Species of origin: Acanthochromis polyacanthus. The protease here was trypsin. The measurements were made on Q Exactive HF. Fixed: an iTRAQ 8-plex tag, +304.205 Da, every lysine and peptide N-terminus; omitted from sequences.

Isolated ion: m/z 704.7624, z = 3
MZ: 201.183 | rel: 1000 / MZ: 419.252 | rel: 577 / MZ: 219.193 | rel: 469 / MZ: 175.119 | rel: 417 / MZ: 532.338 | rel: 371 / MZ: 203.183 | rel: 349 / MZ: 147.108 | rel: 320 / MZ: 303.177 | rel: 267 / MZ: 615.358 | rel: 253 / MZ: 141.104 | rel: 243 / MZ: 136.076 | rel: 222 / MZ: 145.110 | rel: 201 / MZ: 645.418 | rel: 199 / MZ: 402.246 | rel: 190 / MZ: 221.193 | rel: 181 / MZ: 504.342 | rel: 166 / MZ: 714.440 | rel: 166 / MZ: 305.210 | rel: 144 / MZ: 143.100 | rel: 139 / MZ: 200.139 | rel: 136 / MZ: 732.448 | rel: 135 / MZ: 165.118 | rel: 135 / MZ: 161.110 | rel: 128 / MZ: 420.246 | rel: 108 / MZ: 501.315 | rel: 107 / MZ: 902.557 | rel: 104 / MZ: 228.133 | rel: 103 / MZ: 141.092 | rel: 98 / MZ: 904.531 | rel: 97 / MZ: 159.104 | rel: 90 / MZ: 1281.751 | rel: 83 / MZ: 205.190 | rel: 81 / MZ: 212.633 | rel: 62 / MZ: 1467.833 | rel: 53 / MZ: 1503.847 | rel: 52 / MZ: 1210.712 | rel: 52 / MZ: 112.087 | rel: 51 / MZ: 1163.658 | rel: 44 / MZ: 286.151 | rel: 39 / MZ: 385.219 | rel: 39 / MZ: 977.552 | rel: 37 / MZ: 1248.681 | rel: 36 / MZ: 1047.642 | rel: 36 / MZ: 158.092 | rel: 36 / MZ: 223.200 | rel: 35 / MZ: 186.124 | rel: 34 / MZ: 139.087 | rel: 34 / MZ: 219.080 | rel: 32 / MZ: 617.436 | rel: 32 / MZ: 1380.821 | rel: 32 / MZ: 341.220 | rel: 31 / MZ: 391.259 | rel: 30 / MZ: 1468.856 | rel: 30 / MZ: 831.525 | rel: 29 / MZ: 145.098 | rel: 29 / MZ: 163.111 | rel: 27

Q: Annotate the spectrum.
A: 175.119 y1, 303.177 y3, 402.246 y4, 501.315 y5, 615.358 y6, 1047.642 y7, 1210.712 y8, 1281.751 y9, 1380.821 y10, 1467.833 y11, 419.252 b1, 532.338 b2, 645.418 b3, 732.448 b4, 831.525 b5, 902.557 b6, 158.092 y1-NH3, 286.151 y3-NH3, 385.219 y4-NH3, 714.440 b4-H2O, 391.259 a1, 504.342 a2, 617.436 a3, 228.133 int(VGA), 112.087 imm. R-NH3, 136.076 imm. Y, 305.210 cleaved tag

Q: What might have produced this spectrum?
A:
- NLLSVAYKNVVGAR, probability 99%

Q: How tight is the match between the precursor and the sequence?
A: Theoretical m/z 704.7632; mass error -1.1 ppm.

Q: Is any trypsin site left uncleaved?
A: Missed cleavages: 1; C-terminal to K8.